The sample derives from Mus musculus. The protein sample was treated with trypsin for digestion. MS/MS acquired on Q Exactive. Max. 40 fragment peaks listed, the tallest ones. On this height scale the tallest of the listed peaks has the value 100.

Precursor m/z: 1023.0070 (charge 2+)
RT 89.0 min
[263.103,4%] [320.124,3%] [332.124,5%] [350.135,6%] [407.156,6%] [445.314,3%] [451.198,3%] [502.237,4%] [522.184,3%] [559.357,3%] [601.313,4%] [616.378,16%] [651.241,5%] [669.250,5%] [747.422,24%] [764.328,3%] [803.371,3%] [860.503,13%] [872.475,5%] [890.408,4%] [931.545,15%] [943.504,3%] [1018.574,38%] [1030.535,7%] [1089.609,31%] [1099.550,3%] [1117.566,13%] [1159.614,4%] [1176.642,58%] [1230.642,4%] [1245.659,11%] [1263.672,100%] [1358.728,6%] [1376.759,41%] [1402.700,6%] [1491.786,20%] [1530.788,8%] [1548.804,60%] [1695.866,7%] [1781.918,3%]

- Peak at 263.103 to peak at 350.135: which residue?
  For a gap of 87.032, the match is serine (S), with residue mass 87.032.

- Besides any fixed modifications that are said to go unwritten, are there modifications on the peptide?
  No reportable modification.

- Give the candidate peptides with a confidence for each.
  FDSFGDLSSASAIMGNAKVK
Probability correct: 99%
Other candidates: none close

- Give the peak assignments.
  263.103: b2
320.124: internal FGD
332.124: b3-H2O
350.135: b3
407.156: internal DSFG
445.314: y4
559.357: y5
616.378: y6
651.241: b6-H2O
669.250: b6
747.422: y7
764.328: b7-H2O
860.503: y8
931.545: y9
1018.574: y10
1089.609: y11
1159.614: y12-NH3
1176.642: y12
1245.659: y13-H2O
1263.672: y13
1376.759: y14
1491.786: y15
1530.788: y16-H2O
1548.804: y16
1695.866: y17

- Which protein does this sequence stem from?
  Hemoglobin subunit beta-1 (Hbb-b1, P02088), residues 43 to 62 (shared; other genes: 3).

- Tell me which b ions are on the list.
  b2, b3 and b6.

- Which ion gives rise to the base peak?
  m/z 1263.672 = y13; the last 13 residues (SSASAIMGNAKVK), charge 1+.

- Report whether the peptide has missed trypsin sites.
  Yes, 1; the enzyme did not cut after K18.